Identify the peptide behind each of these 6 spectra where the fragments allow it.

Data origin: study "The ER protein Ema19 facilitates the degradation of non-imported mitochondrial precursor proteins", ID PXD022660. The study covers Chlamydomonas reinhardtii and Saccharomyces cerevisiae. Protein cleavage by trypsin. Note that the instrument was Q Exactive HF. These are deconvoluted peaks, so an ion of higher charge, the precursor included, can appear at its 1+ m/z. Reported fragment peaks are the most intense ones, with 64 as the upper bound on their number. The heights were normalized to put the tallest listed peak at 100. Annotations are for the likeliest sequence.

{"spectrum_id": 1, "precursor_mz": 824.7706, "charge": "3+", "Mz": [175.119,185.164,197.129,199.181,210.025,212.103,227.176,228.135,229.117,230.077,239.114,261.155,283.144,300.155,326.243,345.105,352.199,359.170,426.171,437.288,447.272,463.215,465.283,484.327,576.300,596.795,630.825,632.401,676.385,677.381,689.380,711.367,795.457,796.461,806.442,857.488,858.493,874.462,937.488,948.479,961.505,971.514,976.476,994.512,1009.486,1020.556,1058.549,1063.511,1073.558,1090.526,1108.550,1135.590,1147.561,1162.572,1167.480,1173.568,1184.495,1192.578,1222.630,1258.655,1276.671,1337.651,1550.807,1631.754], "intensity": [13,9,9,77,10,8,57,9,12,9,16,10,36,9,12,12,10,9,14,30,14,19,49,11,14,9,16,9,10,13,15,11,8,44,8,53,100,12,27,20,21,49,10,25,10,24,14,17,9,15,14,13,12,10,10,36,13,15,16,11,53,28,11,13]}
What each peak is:
* 199.18 = a2
* 227.18 = b2
* 261.16 = y2
* 300.16 = int. VAE
* 326.24 = b3
* 463.22 = y4
* 576.30 = y5
* 689.38 = y6
* 874.46 = y8
* 971.51 = y9
* 1058.55 = y10
* 1173.57 = y11
Sequence: IIVLDNGKVAEFDSPGQLLSDNK
ID confidence: 0.90
Formula: C109H178N28O37
Calculated monoisotopic mass: 2471.2908 Da
Backbone bonds with an ion: 10 of 22
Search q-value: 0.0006
Observed mass: 2471.290 Da

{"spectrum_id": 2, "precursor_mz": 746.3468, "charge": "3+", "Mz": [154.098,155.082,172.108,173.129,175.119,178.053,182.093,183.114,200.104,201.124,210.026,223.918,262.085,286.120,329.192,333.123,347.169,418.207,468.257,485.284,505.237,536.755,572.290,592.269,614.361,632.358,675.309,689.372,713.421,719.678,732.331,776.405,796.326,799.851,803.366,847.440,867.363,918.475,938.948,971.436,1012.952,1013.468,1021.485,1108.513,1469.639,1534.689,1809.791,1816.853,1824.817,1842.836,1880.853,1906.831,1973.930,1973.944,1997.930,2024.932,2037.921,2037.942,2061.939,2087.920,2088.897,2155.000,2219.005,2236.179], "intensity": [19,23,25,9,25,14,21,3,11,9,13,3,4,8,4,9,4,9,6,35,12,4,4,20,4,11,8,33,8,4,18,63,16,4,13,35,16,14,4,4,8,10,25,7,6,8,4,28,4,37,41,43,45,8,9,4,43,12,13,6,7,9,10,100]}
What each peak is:
* 172.11 = a2
* 175.12 = y1
* 182.09 = b2-H2O
* 200.10 = b2
* 418.21 = b4
* 505.24 = b5
* 572.29 = b12-H2O++
* 592.27 = b6
* 803.37 = y9
* 1816.85 = b20-H2O
* 2037.94 = y22
Sequence: QAAFSSPTRGGTGTDGSQGANGGR
ID confidence: 0.90
Formula: C88H141N33O36
Calculated monoisotopic mass: 2236.0217 Da
Backbone bonds with an ion: 6 of 23
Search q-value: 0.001
Observed mass: 2236.019 Da

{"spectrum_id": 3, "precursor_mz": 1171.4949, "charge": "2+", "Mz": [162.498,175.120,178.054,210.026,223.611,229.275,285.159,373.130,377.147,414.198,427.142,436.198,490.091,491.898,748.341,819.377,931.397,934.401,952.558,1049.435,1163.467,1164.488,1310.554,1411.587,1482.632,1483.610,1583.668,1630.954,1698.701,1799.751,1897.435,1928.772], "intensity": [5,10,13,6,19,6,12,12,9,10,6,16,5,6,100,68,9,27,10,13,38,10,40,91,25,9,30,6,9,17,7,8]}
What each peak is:
* 175.12 = y1
* 285.16 = b3
* 377.15 = int. FND
* 414.20 = b4
* 436.20 = y3
* 748.34 = y7
* 819.38 = y8
* 931.40 = b9
* 934.40 = y9
* 1049.44 = y10
* 1163.47 = y11
* 1310.55 = y12
* 1411.59 = y13
* 1482.63 = y14
* 1583.67 = y15
* 1698.70 = y16
* 1799.75 = y17
* 1928.77 = y18
Sequence: VANEETDTATFNDDAPSGATC(cam)R
ID confidence: 0.99
Formula: C93H144N28O41S
Calculated monoisotopic mass: 2340.9764 Da
Backbone bonds with an ion: 15 of 21
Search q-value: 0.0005
Observed mass: 2340.975 Da

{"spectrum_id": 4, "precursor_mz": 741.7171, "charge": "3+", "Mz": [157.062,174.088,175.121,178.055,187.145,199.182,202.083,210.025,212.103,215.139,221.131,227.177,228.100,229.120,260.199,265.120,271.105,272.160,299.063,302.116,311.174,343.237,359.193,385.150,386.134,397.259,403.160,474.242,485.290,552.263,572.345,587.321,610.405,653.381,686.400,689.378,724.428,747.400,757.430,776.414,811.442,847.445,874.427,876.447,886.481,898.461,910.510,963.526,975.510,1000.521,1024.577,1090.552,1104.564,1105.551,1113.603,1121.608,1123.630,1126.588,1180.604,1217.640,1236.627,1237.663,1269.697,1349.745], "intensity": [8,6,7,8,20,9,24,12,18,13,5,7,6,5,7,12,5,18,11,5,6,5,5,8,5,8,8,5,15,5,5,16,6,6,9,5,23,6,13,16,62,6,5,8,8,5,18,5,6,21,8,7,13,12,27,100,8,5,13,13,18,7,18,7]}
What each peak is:
* 174.09 = a2
* 202.08 = b2
* 260.20 = y2
* 272.16 = int. TGL
* 311.17 = int. PNV
* 359.19 = int. LSTG
* 385.15 = b4-H2O
* 386.13 = b4-NH3
* 397.26 = y3
* 403.16 = b4
* 653.38 = y6
* 811.44 = y8
* 874.43 = b9
* 910.51 = y9
* 1104.56 = y11-NH3
* 1121.61 = y11
* 1236.63 = y12
Sequence: NSNSLSTGLLDPNVSANAAHLK
ID confidence: 0.90
Formula: C93H155N29O34
Calculated monoisotopic mass: 2222.1291 Da
Backbone bonds with an ion: 10 of 21
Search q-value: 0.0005
Observed mass: 2222.129 Da

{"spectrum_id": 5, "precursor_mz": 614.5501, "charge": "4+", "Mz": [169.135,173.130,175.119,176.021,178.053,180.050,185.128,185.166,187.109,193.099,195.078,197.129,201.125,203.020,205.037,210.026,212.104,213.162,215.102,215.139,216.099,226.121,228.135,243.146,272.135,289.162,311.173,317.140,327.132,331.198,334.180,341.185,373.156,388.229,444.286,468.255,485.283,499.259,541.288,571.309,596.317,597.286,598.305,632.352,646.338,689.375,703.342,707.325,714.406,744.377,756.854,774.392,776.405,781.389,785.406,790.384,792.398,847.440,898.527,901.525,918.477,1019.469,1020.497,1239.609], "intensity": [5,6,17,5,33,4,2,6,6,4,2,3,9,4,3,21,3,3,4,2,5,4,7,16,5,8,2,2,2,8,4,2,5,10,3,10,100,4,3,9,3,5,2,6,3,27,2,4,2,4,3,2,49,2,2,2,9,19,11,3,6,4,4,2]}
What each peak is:
* 175.12 = y1
* 327.13 = b4-H2O
* 632.35 = y12++
* 776.41 = y7
* 847.44 = y8
* 1020.50 = y22++
Sequence: GESAAGMGTGTGGASAFVVAAAQM(ox)LAR
ID confidence: 0.60
Other candidates: another sequence or form (prob. 0.40)
Observed mass: 2454.171 Da

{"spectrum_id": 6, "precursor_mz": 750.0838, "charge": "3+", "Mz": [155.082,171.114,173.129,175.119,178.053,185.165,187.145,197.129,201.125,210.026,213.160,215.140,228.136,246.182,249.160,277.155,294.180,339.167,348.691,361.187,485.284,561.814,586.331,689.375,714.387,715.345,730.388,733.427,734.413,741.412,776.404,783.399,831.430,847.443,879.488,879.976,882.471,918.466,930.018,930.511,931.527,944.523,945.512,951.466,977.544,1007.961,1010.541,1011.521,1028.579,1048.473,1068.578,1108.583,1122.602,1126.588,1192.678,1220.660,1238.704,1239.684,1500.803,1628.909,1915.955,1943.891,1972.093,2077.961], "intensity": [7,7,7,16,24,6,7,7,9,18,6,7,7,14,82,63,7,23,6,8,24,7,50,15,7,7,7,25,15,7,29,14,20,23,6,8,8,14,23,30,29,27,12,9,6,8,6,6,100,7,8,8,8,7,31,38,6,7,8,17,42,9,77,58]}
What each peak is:
* 173.13 = y3++
* 187.15 = int. LT-CO
* 197.13 = int. LT-H2O
* 215.14 = int. LT
* 246.18 = y2
* 249.16 = a2
* 277.16 = b2
* 733.43 = y7
* 879.49 = y16++
* 930.02 = y17++
* 931.53 = y9
* 977.54 = y18-H2O++
* 1010.54 = b8
* 1028.58 = y10
* 1192.68 = a10
* 1220.66 = b10
* 1238.70 = y12
* 1628.91 = y15
* 1972.09 = y18
Sequence: IYLTEFSRPIPPTPSGFVVK
ID confidence: 0.99
Formula: C108H166N24O28
Calculated monoisotopic mass: 2247.2303 Da
Backbone bonds with an ion: 10 of 19
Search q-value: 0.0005
Observed mass: 2247.230 Da